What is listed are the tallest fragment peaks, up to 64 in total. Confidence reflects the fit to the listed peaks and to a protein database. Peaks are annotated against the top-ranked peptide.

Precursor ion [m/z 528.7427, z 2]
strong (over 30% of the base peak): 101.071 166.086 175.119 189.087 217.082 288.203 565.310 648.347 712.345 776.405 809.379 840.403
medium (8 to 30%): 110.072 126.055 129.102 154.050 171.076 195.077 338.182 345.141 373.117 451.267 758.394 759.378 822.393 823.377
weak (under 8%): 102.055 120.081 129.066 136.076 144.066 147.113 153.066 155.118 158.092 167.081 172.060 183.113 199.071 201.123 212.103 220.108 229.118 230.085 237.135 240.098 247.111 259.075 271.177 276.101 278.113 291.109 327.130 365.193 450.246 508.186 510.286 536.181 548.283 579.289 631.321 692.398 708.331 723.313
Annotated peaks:
175.119: y1 +R
288.203: y2 +L
451.267: y3 +Y
565.310: y4 +N
712.345: y5 +M[Oxidation]
840.403: y6 +Q
217.082: b2 +SE
345.141: b3 +Q
158.092: y1-NH3
271.177: y2-NH3
548.283: y4-NH3
648.347: y5-CH4SO
776.405: y6-CH4SO
823.377: y6-NH3
199.071: b2-H2O
327.130: b3-H2O
189.087: a2
276.101: int QM[Oxidation]
278.113: int NY
101.071: immonium Q
102.055: immonium E
136.076: immonium Y
Sequence: SEQM[Oxidation]NYLR
Posterior probability: 99%
Calculated monoisotopic mass: 1055.4706 Da
Precursor error: +0.2 ppm
Intensity explained: 65%
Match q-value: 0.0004
Residues the ladder does not order: S1-E2

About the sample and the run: In terms of species, the sample is from Nicotiana benthamiana. The proteins underwent trypsin digestion. Processing: isotope clusters collapsed and converted to charge 1; other peaks left as measured.